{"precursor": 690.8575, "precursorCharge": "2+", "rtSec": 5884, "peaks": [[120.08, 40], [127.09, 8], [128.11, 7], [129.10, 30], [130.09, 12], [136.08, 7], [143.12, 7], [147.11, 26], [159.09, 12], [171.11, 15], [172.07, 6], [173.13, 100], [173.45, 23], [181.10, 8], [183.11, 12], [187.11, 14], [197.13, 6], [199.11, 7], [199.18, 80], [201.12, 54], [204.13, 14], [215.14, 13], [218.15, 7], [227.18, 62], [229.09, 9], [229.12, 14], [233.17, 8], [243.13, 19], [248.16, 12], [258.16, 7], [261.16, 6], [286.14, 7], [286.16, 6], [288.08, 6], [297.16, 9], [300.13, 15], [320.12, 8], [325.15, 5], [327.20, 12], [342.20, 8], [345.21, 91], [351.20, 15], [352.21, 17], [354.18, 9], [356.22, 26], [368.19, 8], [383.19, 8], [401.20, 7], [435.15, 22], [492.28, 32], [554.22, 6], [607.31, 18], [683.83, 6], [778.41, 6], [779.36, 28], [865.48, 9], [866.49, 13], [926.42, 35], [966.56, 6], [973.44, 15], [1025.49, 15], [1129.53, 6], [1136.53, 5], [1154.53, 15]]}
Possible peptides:
1. ILEVFGDDFPTK | 0.99
Modified residues: none
Molecular formula: C65H97N13O20
Precursor error: +2.3 ppm
Intensity explained: 63%
Protein match: UDP-glucose 4-epimerase (galE, D5RBX1)
Residues the ladder does not order: G6-D7
Fragment matches: 120.08 Imm-F; 129.10 y1-H2O; 130.09 y1-NH3; 147.11 y1; 171.11 internal PT-CO; 181.10 internal PT-H2O; 199.11 internal PT; 199.18 a2; 201.12 internal EV-CO; 215.14 internal LE-CO; 227.18 b2; 229.12 internal EV; 243.13 internal LE; 248.16 y2; 288.08 internal GDD; 320.12 internal FGD; 327.20 y3-H2O; 342.20 internal LEV; 345.21 y3; 356.22 b3; 435.15 internal FGDD; 492.28 y4; 607.31 y5; 779.36 y7; 926.42 y8; 1025.49 y9; 1136.53 y10-H2O; 1154.53 y10

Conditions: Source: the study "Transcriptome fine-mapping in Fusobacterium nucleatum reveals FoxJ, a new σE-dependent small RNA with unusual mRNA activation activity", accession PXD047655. Source organism: Fusobacterium nucleatum subsp. nucleatum ATCC 23726. Sample details: strain: ATCC 23726; material: cells; genome: NZ_CP028109.1. Protein digestion was performed with trypsin. Spectra were acquired by HCD fragmentation; the instrument was Orbitrap Fusion.